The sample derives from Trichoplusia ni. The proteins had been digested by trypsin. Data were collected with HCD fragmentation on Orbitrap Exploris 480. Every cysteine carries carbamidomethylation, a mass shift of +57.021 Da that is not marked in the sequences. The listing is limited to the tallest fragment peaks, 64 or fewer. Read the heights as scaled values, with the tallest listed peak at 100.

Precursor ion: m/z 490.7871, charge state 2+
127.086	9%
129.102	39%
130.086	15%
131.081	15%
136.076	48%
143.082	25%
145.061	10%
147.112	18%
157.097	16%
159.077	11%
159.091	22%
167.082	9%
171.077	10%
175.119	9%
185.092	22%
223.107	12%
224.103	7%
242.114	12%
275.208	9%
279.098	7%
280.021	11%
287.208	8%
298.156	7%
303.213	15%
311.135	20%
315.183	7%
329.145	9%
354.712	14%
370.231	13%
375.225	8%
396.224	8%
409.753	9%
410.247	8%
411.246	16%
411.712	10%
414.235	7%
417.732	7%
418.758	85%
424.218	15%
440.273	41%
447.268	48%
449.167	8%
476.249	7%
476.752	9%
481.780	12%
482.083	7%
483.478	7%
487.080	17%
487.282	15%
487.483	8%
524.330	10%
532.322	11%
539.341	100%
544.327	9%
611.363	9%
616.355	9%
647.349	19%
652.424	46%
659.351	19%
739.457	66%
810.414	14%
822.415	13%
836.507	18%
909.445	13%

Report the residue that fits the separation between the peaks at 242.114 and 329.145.
The separation is 87.031, consistent with serine (S) at residue mass 87.032.

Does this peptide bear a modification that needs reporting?
Modifications to report: none.

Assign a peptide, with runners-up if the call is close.
SGPSIVHRK
How sure: confident

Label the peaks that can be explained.
y1-H2O 129.102 | y1-NH3 130.086 | b2 145.061 | y1 147.112 | PS-CO internal 157.097 | PS-H2O internal 167.082 | PS internal 185.092 | b3-H2O 224.103 | b3 242.114 | y2 303.213 | b4-H2O 311.135 | b4 329.145 | y6++ 370.231 | y7-H2O++ 409.753 | y7-NH3++ 410.247 | b8++ 417.732 | y7++ 418.758 | b5-H2O 424.218 | y3 440.273 | y8++ 447.268 | parent-H2O++ 481.780 | y4 539.341 | y5 652.424 | y6 739.457 | y7 836.507

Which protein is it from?
Actin (LOC113506179, G0ZL66), residues 366 to 374 (other genes whose proteins hold it: 3).

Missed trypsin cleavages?
1 skipped, after R8.